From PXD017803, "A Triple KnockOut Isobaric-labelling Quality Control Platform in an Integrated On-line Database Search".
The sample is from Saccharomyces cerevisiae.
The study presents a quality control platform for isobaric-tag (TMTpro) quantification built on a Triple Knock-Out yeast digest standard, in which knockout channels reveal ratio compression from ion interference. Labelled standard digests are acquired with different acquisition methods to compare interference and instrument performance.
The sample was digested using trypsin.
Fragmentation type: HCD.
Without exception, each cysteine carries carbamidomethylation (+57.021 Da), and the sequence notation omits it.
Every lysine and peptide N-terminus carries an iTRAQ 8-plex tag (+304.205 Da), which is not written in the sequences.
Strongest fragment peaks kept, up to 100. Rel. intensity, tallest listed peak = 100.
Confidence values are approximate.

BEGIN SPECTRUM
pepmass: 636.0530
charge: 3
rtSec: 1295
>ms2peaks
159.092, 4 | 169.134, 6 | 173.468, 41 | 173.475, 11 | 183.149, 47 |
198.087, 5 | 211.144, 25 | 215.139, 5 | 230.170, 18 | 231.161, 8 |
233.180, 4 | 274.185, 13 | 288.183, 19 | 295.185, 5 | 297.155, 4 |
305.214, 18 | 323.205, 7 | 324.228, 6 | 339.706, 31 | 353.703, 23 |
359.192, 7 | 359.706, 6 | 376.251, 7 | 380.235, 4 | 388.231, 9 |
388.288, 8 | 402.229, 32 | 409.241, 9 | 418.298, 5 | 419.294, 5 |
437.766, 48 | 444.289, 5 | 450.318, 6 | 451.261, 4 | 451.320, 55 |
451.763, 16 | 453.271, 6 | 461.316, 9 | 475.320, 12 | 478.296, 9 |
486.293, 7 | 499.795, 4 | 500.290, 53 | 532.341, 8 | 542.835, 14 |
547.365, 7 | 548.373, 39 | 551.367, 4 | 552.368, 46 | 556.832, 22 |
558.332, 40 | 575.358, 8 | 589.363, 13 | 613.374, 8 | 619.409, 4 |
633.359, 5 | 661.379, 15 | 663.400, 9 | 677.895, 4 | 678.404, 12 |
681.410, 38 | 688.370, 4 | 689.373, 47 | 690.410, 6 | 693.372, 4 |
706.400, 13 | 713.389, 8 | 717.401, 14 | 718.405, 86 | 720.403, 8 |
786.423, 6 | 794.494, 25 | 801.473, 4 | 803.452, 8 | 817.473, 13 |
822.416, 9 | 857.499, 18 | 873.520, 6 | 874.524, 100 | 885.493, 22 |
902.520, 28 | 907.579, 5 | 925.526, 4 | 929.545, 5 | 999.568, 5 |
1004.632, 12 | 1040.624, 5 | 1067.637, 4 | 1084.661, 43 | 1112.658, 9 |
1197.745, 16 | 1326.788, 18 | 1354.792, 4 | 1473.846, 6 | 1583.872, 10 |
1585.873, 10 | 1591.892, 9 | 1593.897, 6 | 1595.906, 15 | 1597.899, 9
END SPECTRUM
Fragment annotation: [(451.320, "y1+"), (552.368, "y2+"), (681.410, "y3+"), (794.494, "y4+"), (907.579, "y5+"), (1004.632, "y6+"), (461.316, "b1+"), (231.161, "b1++"), (575.358, "b2+"), (288.183, "b2++"), (706.400, "b3+"), (353.703, "b3++"), (803.452, "b4+"), (402.229, "b4++"), (902.520, "b5+"), (451.763, "b5++"), (999.568, "b6+"), (500.290, "b6++"), (1112.658, "b7+"), (556.832, "b7++"), (613.374, "b8++"), (1354.792, "b9+"), (677.895, "b9++"), (663.400, "y3-H2O+"), (558.332, "b2-NH3+"), (689.373, "b3-NH3+"), (786.423, "b4-NH3+"), (885.493, "b5-NH3+"), (547.365, "a2+"), (678.404, "a3+"), (874.524, "a5+"), (1084.661, "a7+"), (1326.788, "a9+"), (324.228, "int(PIL)"), (453.271, "int(PILE)"), (305.214, "intact tag")]
Assignment: RNMPVPILETK
Match probability: 99%
Modified residues: only the fixed ones | Elemental formula: C71[13C]14H148N22[15N]2O22S | Monoisotopic mass: 1905.1331 Da | Bonds covered: 10 of 10 | From protein: Acetyl-CoA carboxylase (ACC1, Q00955) | Neutral mass: 1905.137 Da | Order not shown by the fragments: none